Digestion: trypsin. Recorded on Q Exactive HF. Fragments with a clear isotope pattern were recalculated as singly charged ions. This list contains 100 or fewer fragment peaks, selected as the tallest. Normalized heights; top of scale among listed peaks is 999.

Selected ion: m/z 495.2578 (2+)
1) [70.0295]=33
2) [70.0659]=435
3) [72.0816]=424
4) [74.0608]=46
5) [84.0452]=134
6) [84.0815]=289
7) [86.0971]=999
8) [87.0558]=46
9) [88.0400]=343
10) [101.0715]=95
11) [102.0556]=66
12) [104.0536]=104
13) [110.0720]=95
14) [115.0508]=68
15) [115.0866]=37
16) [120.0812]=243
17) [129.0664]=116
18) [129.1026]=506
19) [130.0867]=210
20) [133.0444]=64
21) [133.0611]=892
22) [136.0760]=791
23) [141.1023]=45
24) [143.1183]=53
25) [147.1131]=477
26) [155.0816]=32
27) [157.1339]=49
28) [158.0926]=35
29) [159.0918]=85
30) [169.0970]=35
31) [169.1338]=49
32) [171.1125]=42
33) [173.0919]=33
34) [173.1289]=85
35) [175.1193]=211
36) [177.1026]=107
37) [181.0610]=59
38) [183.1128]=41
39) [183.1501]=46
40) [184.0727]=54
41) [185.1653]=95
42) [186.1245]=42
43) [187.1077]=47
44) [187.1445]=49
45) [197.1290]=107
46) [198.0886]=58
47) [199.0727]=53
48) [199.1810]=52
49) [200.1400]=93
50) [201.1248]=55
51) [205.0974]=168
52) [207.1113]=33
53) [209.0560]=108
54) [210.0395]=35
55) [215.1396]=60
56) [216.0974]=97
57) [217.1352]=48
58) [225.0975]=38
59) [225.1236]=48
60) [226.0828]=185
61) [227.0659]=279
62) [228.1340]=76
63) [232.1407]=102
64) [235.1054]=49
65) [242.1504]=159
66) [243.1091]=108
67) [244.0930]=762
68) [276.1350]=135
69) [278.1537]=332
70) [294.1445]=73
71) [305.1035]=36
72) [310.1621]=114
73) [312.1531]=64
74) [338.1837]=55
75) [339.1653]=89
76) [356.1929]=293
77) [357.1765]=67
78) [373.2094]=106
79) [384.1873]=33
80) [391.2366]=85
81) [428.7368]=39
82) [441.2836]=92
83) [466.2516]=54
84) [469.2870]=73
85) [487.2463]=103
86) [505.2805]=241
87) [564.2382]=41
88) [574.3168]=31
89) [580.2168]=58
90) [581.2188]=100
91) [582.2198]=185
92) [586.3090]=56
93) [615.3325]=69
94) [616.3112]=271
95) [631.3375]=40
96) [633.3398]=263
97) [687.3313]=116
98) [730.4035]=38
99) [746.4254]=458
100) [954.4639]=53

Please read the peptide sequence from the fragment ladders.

The neutral mass of the precursor (m/z 495.2578, 2+) is 988.501 Da.

We read the y series from the C-terminus, starting from water plus a proton (19.018):
y1 147.1131: +128.0953 = K
y2 278.1537: +131.0406 = M
y3 391.2366: +113.0829 = L/I
y4 505.2805: +114.0439 = N
y5 633.3398: +128.0593 = Q
y6 746.4254: +113.0856 = L/I
What remains between the final y ion and the whole peptide (MH+)? 243.08 = tentatively D + Q, or E + N, or G + W, order unknown

b ladder as read from the N-terminus, with a proton (1.007) as the base:
b2 244.0930: +243.0857 = tentatively D + Q, or E + N, or G + W, order unknown
b3 357.1765: +113.0835 = L/I

These singly charged ions give only part of the sequence: {243.0857}LQNLMK. L is written for L/I.

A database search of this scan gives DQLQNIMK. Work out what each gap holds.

The gap of 243.0857 is DQ, calculated 243.086.
Its calculated mass is 988.501 Da, and the precursor gives 988.501.

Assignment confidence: 99%
Peak identities: 84.0452 is imm Q-NH3; 84.0815 is imm K-NH3; 86.0971 is imm L/I; 87.0558 is imm N; 88.0400 is a1; 101.0715 is imm Q; 104.0536 is imm M; 129.1026 is y1-H2O; 130.0867 is y1-NH3; 147.1131 is y1; 216.0974 is a2; 226.0828 is b2-H2O; 227.0659 is b2-NH3; 244.0930 is b2; 278.1537 is y2; 339.1653 is b3-H2O; 356.1929 is int. LQN; 357.1765 is b3; 391.2366 is y3; 505.2805 is y4; 616.3112 is y5-NH3; 633.3398 is y5; 746.4254 is y6